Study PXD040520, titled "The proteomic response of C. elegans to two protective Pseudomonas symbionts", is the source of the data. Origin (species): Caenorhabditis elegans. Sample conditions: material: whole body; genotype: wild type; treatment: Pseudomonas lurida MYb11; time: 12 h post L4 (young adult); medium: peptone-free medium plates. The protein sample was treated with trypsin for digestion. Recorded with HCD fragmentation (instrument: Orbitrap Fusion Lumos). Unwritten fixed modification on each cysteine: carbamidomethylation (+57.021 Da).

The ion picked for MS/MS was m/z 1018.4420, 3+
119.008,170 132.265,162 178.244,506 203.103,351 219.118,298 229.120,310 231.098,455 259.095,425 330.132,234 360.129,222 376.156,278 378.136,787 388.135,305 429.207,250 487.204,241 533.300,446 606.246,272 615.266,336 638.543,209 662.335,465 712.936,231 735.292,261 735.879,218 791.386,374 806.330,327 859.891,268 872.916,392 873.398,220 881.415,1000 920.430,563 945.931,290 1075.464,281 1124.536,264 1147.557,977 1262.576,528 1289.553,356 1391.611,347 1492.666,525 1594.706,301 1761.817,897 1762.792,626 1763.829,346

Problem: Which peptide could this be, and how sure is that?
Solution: TEM(ox)VEEAVEEEPATTEDGAVEEEKEEK
Conf.: 99%

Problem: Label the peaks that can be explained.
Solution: {"203.103": "y3++", "229.120": "internal VE", "231.098": "b2", "259.095": "internal EE", "330.132": "internal EEA", "360.129": "b3-H2O", "376.156": "internal EM(ox)V", "378.136": "b3", "388.135": "internal EEE", "487.204": "internal VEEE", "533.300": "y4", "606.246": "b5", "615.266": "internal PATTED", "662.335": "y5", "735.292": "b6", "791.386": "y6", "806.330": "b7", "881.415": "y16++", "920.430": "y7", "945.931": "y17++", "1147.557": "y10", "1262.576": "y11", "1391.611": "y12", "1492.666": "y13", "1761.817": "y16"}

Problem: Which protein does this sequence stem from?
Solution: Endoplasmin homolog (enpl-1, Q22235), residues 274 to 300.

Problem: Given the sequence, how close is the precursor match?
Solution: Using the theoretical m/z of 1018.4432, one obtains an error of -1.2 ppm.

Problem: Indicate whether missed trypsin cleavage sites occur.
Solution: 1, namely after K24.